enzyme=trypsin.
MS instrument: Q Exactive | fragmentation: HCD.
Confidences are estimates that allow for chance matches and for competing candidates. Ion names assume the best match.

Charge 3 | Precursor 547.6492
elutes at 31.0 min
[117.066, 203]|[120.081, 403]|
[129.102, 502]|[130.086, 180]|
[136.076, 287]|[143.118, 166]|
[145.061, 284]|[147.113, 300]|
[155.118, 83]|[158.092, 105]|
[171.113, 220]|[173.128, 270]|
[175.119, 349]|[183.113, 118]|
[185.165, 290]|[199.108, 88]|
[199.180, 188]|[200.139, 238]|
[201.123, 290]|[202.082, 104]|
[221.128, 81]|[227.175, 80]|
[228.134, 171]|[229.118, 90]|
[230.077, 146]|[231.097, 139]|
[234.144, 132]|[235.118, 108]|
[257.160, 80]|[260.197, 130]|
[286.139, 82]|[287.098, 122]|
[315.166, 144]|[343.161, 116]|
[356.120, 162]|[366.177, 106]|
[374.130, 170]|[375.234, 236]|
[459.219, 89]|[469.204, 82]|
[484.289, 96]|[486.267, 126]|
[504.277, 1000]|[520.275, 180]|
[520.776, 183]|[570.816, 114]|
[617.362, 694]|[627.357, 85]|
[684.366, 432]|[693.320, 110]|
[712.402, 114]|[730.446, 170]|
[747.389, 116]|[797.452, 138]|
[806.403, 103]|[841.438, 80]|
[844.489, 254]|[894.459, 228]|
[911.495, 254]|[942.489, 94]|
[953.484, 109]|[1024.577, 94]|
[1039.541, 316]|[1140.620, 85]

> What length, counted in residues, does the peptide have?
Residues: 15.

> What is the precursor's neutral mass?
M = (m/z − 1.00728) × 3 = 1639.926 Da.

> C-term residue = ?
Arginine, R.

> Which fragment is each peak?
y1 at 175.12, y3 at 375.23, y4 at 504.28, y5 at 617.36, y6 at 730.45, y7 at 844.49, b7 at 684.37, b8 at 797.45, b9 at 911.50, b10 at 1024.58, y1-NH3 at 158.09, y2-NH3 at 257.16, y4-H2O at 486.27

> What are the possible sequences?
KLEQGGAINLIETVR - 99%
Apparently also in the isolation window: SGGGDILPTELDHISK/3 at m/z 546.95, with b2 at 145.06, y1 at 147.11, b3 at 202.08, y2 at 234.14, b5 at 374.13, y4 at 484.29, y6 at 712.40, y7 at 841.44, y8 at 942.49, y9 at 1039.54